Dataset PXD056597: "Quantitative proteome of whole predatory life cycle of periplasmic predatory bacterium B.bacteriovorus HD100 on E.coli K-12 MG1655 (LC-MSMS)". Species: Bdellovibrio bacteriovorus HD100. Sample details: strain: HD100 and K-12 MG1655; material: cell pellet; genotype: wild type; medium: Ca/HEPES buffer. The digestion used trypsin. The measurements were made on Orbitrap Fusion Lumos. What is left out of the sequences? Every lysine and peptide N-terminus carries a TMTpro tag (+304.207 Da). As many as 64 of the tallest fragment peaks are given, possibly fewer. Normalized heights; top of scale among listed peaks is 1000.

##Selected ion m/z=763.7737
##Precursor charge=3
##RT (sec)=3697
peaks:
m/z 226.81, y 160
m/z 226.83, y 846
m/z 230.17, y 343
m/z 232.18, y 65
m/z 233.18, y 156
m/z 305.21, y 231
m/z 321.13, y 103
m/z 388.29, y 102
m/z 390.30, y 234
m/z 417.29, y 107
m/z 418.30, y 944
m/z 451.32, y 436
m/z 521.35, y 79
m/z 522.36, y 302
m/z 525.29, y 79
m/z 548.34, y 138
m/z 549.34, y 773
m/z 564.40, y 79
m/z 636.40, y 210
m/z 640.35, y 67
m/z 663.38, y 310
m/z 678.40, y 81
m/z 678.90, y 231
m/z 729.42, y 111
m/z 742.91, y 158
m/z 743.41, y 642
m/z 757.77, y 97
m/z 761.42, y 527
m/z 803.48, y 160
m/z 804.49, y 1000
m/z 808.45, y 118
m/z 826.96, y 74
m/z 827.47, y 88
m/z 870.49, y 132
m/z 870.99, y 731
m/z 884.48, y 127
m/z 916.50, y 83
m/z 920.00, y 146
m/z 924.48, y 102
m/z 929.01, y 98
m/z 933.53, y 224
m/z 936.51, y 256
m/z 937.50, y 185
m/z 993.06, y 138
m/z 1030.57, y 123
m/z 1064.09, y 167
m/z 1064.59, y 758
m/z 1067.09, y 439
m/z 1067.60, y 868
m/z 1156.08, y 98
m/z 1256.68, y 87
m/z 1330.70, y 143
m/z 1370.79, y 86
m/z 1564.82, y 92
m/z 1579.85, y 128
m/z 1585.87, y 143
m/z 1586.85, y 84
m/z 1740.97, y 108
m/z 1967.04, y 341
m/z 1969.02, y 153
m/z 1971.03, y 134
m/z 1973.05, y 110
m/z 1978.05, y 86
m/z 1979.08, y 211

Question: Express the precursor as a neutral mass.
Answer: Subtract 1.00728 from the m/z and multiply the result by 3: 2288.299 Da.

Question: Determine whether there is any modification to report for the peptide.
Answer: No modifications to list.

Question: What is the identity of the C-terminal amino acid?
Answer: K = lysine.

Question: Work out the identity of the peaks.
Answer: 451.32 [y1]; 522.36 [y2]; 636.40 [y3]; 804.49 [y5]; 933.53 [y6]; 1740.97 [y10]; 870.99 [y10++]; 936.51 [y11++]; 418.30 [b1]; 549.34 [b2]; 761.42 [b4]; 924.48 [b5]; 678.90 [b6++]; 743.41 [b7++]; 827.47 [b9++]; 884.48 [b10++]; 920.00 [b11++]; 916.50 [y6-NH3]; 390.30 [a1]; 521.35 [a2]; 757.77 [precursor-H2O+++]; 808.45 [PDYK internal]; 937.50 [PDYKE internal]; 305.21 [tag ion]

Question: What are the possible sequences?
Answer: LMPDYKEPANAK
How sure: very strong

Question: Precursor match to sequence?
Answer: Against the calculated m/z of 763.7746, the error is -1.2 ppm.

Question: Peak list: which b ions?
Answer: b1, b2, b4, b5, b6, b7, b9, b10 and b11.

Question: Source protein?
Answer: Photosynthetic reaction center cytochrome c subunit (Bd1146, Q6MNU0), residues 65 to 76.